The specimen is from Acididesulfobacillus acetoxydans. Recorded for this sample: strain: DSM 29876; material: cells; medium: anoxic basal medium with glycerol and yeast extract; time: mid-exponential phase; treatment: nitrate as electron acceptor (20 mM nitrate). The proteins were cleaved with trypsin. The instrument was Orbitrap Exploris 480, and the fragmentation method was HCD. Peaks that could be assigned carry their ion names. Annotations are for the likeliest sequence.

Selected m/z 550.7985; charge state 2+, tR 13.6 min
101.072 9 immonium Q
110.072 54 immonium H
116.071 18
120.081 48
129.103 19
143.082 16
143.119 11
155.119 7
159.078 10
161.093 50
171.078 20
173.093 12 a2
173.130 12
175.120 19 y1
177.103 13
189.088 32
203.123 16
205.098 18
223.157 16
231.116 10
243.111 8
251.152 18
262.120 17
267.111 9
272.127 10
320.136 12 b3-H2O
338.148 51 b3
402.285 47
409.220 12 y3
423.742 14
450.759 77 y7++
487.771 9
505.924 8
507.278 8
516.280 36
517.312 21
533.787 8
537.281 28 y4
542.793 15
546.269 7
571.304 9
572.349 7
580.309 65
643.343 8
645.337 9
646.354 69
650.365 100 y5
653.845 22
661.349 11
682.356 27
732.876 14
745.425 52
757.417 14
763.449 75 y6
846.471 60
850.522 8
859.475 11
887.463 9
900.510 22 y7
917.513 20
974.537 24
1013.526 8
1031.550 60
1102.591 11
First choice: AEHLLQYAR
Confidence: 0.99
PTMs: none; Chemical formula: C49H77N15O14; Calculated mass: 1099.5774 Da; Share of listed intensity explained: 31%; Cleavages seen: 6 of 8; Protein: Phosphate acyltransferase (plsX, A0A8S0X0R7); Precursor neutral mass: 1099.582 Da
Looks chimeric with: TSTGFGAGGATVEDVRK, 3+, precursor 551.62. Ions: b2 at 189.088; y3 at 402.285; y4 at 517.312; y5 at 646.354; y6 at 745.425; y7 at 846.471; y8 at 917.513; y9 at 974.537; y10 at 1031.550; y11 at 1102.591